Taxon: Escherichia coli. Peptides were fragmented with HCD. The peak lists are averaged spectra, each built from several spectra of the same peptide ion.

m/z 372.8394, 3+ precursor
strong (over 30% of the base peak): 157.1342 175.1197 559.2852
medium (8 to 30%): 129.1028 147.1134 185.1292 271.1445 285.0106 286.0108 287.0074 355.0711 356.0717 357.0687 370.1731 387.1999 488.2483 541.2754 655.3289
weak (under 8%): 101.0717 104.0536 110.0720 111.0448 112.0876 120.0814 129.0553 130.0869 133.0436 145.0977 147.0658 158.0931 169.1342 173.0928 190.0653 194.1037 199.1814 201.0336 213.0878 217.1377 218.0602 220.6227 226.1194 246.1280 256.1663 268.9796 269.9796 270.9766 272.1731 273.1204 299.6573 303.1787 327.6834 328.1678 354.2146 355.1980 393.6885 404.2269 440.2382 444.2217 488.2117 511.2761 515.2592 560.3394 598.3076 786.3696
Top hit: GC(cam)IMGSAHQR (near certain, 99%)
Modifications: carbamidomethylation on C2
Elemental formula: C43H73N17O14S2
Explained intensity: 20%
Protein: Pyridoxal phosphate phosphatase YigL (yigL, P27848)
Residues the ladder does not order: G1-C2
Peak assignments: 101.0717 imm. Q | 104.0536 imm. M | 110.0720 imm. H | 112.0876 imm. R-NH3 | 133.0436 imm. C(cam) | 158.0931 y1-NH3+ | 175.1197 y1+ | 190.0653 a2+ | 218.0602 b2+ | 220.6227 y3++ | 299.6573 y5++ | 303.1787 y2+ | 328.1678 y6++ | 393.6885 y7++ | 440.2382 y3+ | 511.2761 y4+ | 598.3076 y5+ | 655.3289 y6+ | 786.3696 y7+